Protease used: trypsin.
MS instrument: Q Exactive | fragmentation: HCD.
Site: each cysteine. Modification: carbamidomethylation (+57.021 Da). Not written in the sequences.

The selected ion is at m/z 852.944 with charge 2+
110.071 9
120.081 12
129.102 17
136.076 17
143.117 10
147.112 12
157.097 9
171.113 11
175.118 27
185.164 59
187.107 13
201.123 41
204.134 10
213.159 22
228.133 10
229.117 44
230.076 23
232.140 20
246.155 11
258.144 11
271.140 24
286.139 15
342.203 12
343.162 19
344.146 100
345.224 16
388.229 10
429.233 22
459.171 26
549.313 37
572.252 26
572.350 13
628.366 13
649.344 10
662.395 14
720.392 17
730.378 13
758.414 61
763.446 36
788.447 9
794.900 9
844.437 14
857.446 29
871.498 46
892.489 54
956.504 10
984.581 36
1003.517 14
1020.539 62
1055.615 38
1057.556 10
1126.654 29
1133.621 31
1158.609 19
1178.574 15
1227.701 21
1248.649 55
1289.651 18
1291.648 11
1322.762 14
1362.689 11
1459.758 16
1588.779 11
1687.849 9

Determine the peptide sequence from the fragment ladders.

The precursor appears at m/z 852.944 with charge 2+; its neutral mass is 1703.873 Da.

y series read C-terminus first; origin at water plus a proton (19.018):
y1 175.118: +156.100 = R
y2 246.155: +71.037 = A
y3 345.224: +99.069 = V
y5 549.313: +204.089 = a gap that may be F + G (this step gives no order)
y6 662.395: +113.082 = L/I
y7 763.446: +101.051 = T
y8 892.489: +129.043 = E
y9 1020.539: +128.050 = Q
y10 1133.621: +113.082 = L/I
y11 1248.649: +115.028 = D
Whole peptide (MH+) minus the last y ion: 456.23 = unidentified residues

Here is the b series, read from the N-terminus and starting from a proton (1.007):
b2 229.117: +228.110 = a gap that may be D + L/I, or E + V, or M + P (this step gives no order)
b3 344.146: +115.029 = D
b5 572.252: +228.106 = a gap that may be D + L/I, or E + V, or M + P (this step gives no order)

From b 344.146, y 1248.649 and the neutral mass: 113.09 = L/I

That gives (228.110 Da)DLDLQETL(204.089 Da)VAR; these steps do not settle the rest. Each L may be isoleucine.

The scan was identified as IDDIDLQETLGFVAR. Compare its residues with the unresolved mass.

ID weighs 228.111, for the gap of 228.110.
GF weighs 204.090, for the gap of 204.089.
Peptide mass: 1703.873 Da (calculated).

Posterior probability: 99%
Assigned peaks: imm. F at 120.081; int. LG-CO at 143.117; int. LG at 171.113; y_1+ at 175.118; a_2+ at 201.123; b_2+ at 229.117; y_2+ at 246.155; int. IDL at 342.203; b_3+ at 344.146; y_3+ at 345.224; int. DDID at 459.171; y_5+ at 549.313; b_5+ at 572.252; y_6+ at 662.395; y_13-NH3++ at 730.378; y_7+ at 763.446; precursor-NH3++ at 844.437; y_8+ at 892.489; y_9-NH3+ at 1003.517; y_9+ at 1020.539; y_10+ at 1133.621; y_11+ at 1248.649